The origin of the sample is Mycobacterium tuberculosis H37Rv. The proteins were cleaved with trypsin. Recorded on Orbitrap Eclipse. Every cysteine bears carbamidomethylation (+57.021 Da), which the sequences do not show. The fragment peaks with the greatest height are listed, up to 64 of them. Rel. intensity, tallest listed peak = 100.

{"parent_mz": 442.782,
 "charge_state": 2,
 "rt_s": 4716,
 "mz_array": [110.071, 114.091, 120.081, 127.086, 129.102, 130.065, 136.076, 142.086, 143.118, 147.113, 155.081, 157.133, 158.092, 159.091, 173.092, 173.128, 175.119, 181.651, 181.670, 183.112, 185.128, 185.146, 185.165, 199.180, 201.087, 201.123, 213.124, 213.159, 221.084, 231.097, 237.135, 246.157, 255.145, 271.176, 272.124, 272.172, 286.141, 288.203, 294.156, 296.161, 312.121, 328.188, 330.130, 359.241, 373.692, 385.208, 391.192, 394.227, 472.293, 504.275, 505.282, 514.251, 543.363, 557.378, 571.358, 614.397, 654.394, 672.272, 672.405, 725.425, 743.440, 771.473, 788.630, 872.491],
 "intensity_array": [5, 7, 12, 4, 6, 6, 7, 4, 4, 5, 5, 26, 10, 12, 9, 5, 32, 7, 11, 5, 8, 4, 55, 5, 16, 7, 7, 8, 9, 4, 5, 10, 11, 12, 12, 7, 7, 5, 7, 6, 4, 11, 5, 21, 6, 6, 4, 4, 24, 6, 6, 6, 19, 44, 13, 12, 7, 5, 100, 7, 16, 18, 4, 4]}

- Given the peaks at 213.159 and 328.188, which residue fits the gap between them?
  Gap: 115.029 | Match: aspartate (D) | Residue mass: 115.027

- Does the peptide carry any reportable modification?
  No.

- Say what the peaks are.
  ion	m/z
y1-NH3	158.092
y1	175.119
a2	185.165
b2	213.159
y2-NH3	271.176
int. DLG	286.141
y2	288.203
b3	328.188
int. VDLG	385.208
y5	557.378
y6-H2O	654.394
y6	672.405
y7	771.473

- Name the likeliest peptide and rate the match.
  LVDLGVIR (95%)

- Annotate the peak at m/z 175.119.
  Peak at m/z 175.119, assigned y1: the last residue (R), charge 1+.

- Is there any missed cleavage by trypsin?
  Count: 0.

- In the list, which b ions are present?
  b2 and b3.